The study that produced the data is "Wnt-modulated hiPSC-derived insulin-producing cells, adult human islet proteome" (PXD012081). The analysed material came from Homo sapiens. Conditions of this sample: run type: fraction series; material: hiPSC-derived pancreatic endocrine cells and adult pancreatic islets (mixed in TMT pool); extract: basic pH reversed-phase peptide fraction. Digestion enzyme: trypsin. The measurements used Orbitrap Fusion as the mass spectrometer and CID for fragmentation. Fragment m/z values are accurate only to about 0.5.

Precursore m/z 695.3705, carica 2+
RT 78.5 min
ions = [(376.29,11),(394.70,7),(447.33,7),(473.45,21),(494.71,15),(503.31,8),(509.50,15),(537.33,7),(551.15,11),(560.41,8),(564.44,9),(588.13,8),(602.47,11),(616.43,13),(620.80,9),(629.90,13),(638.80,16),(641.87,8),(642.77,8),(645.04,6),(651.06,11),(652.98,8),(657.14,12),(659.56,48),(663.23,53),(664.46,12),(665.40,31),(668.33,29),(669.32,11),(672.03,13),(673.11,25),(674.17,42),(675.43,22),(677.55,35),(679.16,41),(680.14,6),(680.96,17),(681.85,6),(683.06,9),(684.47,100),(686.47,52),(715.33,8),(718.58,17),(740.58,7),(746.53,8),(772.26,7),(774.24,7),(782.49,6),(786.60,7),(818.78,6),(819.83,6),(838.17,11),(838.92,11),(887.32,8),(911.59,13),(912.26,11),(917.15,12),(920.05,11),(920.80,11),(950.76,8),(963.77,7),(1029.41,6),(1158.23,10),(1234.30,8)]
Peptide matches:
1. (tmt)-GSELVGWAEGR | 90%
Mods: a TMT 6/10/11-plex tag on the N-terminus
Calculated mass: 1388.7251 Da
Precursor error: +1.0 ppm
Intensity explained: 13%
Protein: Probable carboxypeptidase X1 (CPXM1, Q96SM3)
Species: Homo sapiens
Measured neutral mass: 1388.726 Da
Fragment annotation: 675.43 is y6 | 774.24 is y7 | 887.32 is y8 | 503.31 is b3 | 616.43 is b4 | 715.33 is b5 | 772.26 is b6 | 1029.41 is b8 | 686.47 is p-H2O++